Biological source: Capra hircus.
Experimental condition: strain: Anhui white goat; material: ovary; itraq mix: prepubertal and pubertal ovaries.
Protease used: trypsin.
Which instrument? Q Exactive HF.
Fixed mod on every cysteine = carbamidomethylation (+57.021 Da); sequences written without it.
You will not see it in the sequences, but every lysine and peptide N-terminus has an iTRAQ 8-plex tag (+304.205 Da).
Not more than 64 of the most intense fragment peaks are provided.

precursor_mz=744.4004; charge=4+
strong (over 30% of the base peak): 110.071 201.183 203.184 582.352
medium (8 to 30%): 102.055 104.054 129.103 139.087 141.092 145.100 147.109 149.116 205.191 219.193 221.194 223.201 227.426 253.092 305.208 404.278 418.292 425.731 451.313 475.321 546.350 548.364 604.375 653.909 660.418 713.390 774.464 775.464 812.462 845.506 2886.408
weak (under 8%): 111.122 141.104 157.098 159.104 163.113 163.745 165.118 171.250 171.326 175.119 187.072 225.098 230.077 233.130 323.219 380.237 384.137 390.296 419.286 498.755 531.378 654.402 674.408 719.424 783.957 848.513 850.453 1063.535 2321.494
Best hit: IIEKDVMEGVTADDHMMK
Probability correct: 99%
Next best: none close
Formula: C107[13C]21H216N31[15N]3O39S3
Calculated mass: 2973.5742 Da
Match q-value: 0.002
Neutral mass: 2973.572 Da
Order not fixed by the main ion series: K4-D5, V10-D14
Fragment ions:
mz,ion
451.313,y1
582.352,y2
713.390,y3
850.453,y4
425.731,y4^2
418.292,b1
531.378,b2
660.418,b3
604.375,b5^2
653.909,b6^2
719.424,b7^2
783.957,b8^2
812.462,b9^2
390.296,a1
102.055,E immonium
104.054,M immonium
110.071,H immonium